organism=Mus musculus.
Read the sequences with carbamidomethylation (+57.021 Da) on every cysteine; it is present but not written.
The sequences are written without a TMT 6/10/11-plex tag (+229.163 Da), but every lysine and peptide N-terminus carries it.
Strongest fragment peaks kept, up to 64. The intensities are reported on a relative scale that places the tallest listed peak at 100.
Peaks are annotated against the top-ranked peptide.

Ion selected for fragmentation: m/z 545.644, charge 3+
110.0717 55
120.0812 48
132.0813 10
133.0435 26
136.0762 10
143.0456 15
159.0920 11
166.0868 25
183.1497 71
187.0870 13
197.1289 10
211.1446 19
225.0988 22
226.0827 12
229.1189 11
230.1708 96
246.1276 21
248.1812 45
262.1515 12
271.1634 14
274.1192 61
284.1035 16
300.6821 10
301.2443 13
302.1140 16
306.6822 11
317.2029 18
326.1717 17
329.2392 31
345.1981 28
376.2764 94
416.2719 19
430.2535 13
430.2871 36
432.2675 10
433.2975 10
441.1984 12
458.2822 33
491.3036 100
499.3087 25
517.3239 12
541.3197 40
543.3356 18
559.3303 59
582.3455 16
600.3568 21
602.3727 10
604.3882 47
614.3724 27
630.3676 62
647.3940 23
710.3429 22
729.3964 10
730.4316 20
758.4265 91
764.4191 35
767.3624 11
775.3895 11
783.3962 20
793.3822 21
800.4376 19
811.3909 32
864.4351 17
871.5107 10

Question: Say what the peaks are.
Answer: {"376.2764": "y1 +K", "491.3036": "y2 +D", "604.3882": "y3 +I", "764.4191": "y4 +C", "345.1981": "b1 +N(+0.98)", "458.2822": "b2 +I", "559.3303": "b3 +T", "630.3676": "b4 +A", "758.4265": "b5 +Q", "871.5107": "b6 +I", "430.2535": "y5-H2O++", "541.3197": "b3-H2O", "317.2029": "a1", "430.2871": "a2", "602.3727": "a4", "730.4316": "a5", "133.0435": "imm(C(cam))", "230.1708": "tag ion"}

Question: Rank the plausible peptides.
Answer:
1) N(+0.98)ITAQICIDK [almost certain, 99%]

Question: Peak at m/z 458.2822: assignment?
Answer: That's b2 at m/z 458.2822, in other words the first 2 residues (NI), charge 1+.